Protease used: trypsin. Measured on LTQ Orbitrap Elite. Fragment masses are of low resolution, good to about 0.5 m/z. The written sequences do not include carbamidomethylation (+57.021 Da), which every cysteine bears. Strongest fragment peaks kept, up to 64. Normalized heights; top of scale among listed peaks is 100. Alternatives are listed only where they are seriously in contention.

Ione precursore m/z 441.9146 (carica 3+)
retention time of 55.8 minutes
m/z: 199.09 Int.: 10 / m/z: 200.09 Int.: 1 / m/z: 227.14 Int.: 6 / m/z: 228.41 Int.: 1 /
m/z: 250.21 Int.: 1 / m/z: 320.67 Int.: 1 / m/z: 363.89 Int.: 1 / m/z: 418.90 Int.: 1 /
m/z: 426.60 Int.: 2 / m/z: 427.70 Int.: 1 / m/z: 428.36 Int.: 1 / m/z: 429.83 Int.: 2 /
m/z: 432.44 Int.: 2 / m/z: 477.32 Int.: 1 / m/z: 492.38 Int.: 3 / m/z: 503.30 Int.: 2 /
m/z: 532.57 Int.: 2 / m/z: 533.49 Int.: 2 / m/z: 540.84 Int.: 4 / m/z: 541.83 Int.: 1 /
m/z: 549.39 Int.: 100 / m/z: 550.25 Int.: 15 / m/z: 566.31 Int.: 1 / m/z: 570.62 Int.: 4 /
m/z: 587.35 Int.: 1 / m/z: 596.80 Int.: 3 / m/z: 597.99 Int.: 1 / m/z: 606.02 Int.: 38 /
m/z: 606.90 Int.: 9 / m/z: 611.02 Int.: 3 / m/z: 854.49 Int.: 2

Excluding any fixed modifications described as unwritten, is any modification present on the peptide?
No modification to report.

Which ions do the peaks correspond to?
492.38: y8(2+)
549.39: y9(2+)
606.02: y10(2+)
227.14: b2
596.80: y10-H2O(2+)
199.09: a2

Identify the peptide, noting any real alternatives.
1. ILNETLHENIK [99%]

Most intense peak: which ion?
The ion y9(2+) gives the peak at m/z 549.39; it corresponds to the last 9 residues (NETLHENIK), charge 2+.